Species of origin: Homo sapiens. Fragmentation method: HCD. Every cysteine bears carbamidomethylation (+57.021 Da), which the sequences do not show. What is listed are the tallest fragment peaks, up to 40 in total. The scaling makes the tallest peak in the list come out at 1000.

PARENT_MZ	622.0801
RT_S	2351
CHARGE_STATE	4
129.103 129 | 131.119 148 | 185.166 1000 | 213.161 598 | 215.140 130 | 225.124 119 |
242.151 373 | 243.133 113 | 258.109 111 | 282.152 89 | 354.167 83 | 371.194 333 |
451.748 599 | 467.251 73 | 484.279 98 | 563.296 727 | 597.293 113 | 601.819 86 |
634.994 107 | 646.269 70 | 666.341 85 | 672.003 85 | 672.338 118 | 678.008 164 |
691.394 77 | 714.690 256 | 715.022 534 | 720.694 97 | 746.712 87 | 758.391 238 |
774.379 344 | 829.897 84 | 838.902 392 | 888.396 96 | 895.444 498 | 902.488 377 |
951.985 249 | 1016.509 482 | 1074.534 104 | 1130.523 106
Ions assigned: 563.296 -> y5; 282.152 -> y5²⁺; 691.394 -> y6; 902.488 -> y8; 451.748 -> y8²⁺; 1074.534 -> y10; 601.819 -> y11²⁺; 666.341 -> y12²⁺; 774.379 -> y14²⁺; 838.902 -> y15²⁺; 895.444 -> y16²⁺; 597.293 -> y16³⁺; 951.985 -> y17²⁺; 634.994 -> y17³⁺; 1016.509 -> y18²⁺; 678.008 -> y18³⁺; 720.694 -> y19³⁺; 758.391 -> y20³⁺; 213.161 -> b2; 829.897 -> y15-H2O²⁺; 185.166 -> a2; 215.140 -> int EI-CO; 225.124 -> int EI-H2O; 242.151 -> int LQ; 243.133 -> int EI; 258.109 -> int QE; 371.194 -> int LQE; 484.279 -> int LQEI
What it could be:
1. LVLQEILESEEKGDPNKPSGFR, probability 99%
Mass error: +2.1 ppm; Explained intensity: 81%; Protein match: PDZ and LIM domain protein 1 (PDLIM1, O00151); Neutral mass: 2484.291 Da; Order not fixed by the main ion series: L1-V2, S9-E10, G13-D14, P15-N16, P18-R22